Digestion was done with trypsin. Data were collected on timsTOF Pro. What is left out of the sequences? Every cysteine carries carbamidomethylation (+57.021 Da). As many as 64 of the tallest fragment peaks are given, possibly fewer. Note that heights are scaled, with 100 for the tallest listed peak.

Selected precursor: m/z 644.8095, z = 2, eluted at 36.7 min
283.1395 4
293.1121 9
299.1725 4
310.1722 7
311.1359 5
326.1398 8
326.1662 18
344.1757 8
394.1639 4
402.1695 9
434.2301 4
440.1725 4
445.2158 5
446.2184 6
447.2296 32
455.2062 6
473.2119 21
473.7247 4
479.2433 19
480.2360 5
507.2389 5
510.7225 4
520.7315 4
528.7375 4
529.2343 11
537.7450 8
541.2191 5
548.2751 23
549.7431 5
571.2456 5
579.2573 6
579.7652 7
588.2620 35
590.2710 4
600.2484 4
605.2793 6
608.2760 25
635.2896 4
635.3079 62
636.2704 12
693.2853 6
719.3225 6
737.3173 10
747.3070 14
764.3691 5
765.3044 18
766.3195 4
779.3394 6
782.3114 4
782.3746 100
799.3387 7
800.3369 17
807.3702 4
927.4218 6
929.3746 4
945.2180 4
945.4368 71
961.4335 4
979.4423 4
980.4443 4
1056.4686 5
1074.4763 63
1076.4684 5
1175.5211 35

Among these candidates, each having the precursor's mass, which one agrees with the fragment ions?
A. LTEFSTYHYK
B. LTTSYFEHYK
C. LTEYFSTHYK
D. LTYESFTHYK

LTEYFSTHYK, listed as C. A count of matched b and y ions gives 9 for A, 7 for B, 13 for C and 10 for D.

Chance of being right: 99%
What each peak is: y2 at 310.17; y3 at 447.23; y4 at 548.28; y5 at 635.31; y6 at 782.37; y7 at 945.44; y8 at 1074.48; y8²⁺ at 537.75; y9 at 1175.52; y9²⁺ at 588.26; b3 at 344.18; b4 at 507.24; b8 at 979.44; y6-H2O at 764.37; y7-H2O at 927.42; y8-H2O at 1056.47; y8-H2O²⁺ at 528.74; y8-NH3²⁺ at 529.23; y9-H2O²⁺ at 579.26; b3-H2O at 326.17; b8-H2O at 961.43; a4 at 479.24; int YF-CO at 283.14; int EY at 293.11; int YF at 311.14; int STH at 326.14; int THY at 402.17; int FSTH at 473.21; int TEYF at 541.22; b8 M+1 at 980.44